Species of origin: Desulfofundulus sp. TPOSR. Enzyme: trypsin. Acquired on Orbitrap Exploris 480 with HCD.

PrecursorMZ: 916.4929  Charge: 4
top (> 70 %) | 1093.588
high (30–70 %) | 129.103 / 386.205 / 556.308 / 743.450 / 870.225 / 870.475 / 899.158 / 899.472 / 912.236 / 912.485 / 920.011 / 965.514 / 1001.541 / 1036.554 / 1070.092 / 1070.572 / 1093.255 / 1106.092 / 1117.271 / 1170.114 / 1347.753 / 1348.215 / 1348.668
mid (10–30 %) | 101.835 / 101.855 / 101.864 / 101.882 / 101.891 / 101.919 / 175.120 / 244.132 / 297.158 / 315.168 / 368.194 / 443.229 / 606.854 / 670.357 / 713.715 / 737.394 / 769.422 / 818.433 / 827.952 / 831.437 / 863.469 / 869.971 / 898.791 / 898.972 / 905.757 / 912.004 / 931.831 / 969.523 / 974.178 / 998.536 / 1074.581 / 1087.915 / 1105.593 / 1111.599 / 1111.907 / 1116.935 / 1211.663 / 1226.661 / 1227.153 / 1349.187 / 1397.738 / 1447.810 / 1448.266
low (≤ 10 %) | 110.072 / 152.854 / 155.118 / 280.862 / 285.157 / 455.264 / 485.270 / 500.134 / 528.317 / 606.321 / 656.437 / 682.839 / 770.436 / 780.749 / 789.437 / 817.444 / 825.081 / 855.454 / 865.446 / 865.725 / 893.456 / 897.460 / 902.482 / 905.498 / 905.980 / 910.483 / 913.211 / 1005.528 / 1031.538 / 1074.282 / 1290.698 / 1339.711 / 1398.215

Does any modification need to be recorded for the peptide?
No, there is none to report.

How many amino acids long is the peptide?
35 amino acid residues.

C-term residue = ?
Arginine, written R.

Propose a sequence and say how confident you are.
ADKAGLNVTVNQLEAHYLAGGNVDRVVDALIAAER 99%

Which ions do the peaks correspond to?
Imm-H at 110.07, y1 at 175.12, internal DK at 244.13, internal GLN at 285.16, b3-H2O at 297.16, b3 at 315.17, b4-H2O at 368.19, b4 at 386.21, b5 at 443.23, internal VNQL at 455.26, b10^2 at 485.27, a6 at 528.32, b6 at 556.31, b12^2 at 606.32, y11^2 at 606.85, b7 at 670.36, y20^3 at 713.72, y21^3 at 737.39, y7 at 743.45, b8 at 769.42, y16^2 at 827.95, b16^2 at 831.44, y17^2 at 863.47, y33^4 at 869.97, y33^4 iso1 at 870.23, b9 at 870.48, prec-NH3^4 at 912.24, prec-NH3^4 iso1 at 912.49, y18^2 at 920.01, y26^3 at 931.83, y27^3 at 965.51, b28^3 at 974.18, y28^3 at 998.54, y19^2 at 1001.54, y29^3 at 1036.55, y31^3 at 1093.26, y31^3 iso1 at 1093.59, y21^2 at 1105.59, y21^2 iso1 at 1106.09, y32^3 at 1116.94, y32^3 iso1 at 1117.27, y22^2 at 1170.11, y23^2 at 1226.66, y23^2 iso1 at 1227.15, y24^2 at 1290.70